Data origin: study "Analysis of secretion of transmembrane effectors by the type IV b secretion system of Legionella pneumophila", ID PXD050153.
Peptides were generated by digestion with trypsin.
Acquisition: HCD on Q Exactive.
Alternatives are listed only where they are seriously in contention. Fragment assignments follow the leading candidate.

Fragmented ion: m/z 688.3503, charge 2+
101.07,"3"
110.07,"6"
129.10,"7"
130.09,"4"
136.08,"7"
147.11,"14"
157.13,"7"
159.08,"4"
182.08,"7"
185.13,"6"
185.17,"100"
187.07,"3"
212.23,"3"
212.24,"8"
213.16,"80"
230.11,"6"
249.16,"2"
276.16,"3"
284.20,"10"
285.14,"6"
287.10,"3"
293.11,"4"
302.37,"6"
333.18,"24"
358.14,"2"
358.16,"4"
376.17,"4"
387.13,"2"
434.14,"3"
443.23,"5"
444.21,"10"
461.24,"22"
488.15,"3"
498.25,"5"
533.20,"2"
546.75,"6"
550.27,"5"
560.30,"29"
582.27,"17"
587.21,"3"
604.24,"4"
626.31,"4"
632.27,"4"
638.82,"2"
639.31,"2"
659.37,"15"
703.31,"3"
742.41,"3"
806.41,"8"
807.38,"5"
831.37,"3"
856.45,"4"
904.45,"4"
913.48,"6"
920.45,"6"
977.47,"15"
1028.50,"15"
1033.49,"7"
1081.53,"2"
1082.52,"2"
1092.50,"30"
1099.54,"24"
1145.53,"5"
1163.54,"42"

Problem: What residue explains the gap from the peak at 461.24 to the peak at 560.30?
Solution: The gap is 99.06, which matches valine (V), residue mass 99.07.

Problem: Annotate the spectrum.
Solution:
Q immonium 101.07
y1-H2O 129.10
y1-NH3 130.09
y1 147.11
internal LA-CO 157.13
internal AN[+0.9840]-CO 159.08
internal LA 185.13
a2 185.17
internal AN[+0.9840] 187.07
b2 213.16
y2 276.16
b3 284.20
internal N[+0.9840]GN 287.10
y3 333.18
internal AN[+0.9840]GN 358.14
internal N[+0.9840]GNM[+15.9949] 434.14
y4-H2O 443.23
y4-NH3 444.21
y4 461.24
y10++ 546.75
y11-CH4SO++ 550.27
y5 560.30
y11++ 582.27
y12++ 638.82
y12++ isotope 639.31
y6 659.37
y7-CH4SO 742.41
y7 806.41
y8-CH4SO 856.45
y9-CH4SO 913.48
y8 920.45
y9 977.47
y10-CH4SO 1028.50
y10 1092.50
y11-CH4SO 1099.54
y11-H2O 1145.53
y11 1163.54

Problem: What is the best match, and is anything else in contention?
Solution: {"VLAN[+0.9840]GNM[+15.9949]VVQGEK": "99%"}

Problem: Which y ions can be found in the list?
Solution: y1, y2, y3, y4, y5, y6, y7, y8, y9, y10, y11 and y12.

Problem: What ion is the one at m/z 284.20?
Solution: Peak m/z 284.20 -> b3: the first 3 residues (VLA), charge 1+.

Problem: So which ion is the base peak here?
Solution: The ion observed at m/z 185.17 is a2. It represents the first 2 residues (VL), charge 1+, minus CO.